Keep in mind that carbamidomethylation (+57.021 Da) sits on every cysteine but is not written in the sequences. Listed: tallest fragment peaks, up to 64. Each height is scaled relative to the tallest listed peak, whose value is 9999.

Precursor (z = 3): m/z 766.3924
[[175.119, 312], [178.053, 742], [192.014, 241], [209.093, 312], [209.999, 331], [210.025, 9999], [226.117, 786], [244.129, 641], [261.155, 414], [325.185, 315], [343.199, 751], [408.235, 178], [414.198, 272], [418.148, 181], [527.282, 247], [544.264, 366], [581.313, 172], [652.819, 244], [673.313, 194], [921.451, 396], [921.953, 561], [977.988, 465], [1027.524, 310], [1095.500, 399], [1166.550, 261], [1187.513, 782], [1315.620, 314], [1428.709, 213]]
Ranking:
* DKVIGQEVIKGDVNEEGPENK: fairly confident
Mods: none
Chemical formula: C97H161N27O37
Calculated monoisotopic mass: 2296.1547 Da
Error: +0.3 ppm
Backbone bonds with an ion: 9 of 20
Peaks accounted for: 226.117 b2-H2O, 1187.513 y11, 343.199 b3, 244.129 b2, 921.953 y17^2 M+1, 977.988 y18^2, 261.155 y2, 921.451 y17^2, 544.264 y5, 325.185 b3-H2O, 1315.620 y12, 1027.524 y19^2, 414.198 GQEV internal, 1428.709 y13, 673.313 y6

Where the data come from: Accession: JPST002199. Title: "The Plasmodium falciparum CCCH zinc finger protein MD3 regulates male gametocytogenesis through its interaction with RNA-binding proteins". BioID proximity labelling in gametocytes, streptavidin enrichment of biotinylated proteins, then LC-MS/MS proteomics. Sample conditions: organism: Plasmodium falciparum. Proteins were proteolysed with trypsin. The fragments were produced by HCD.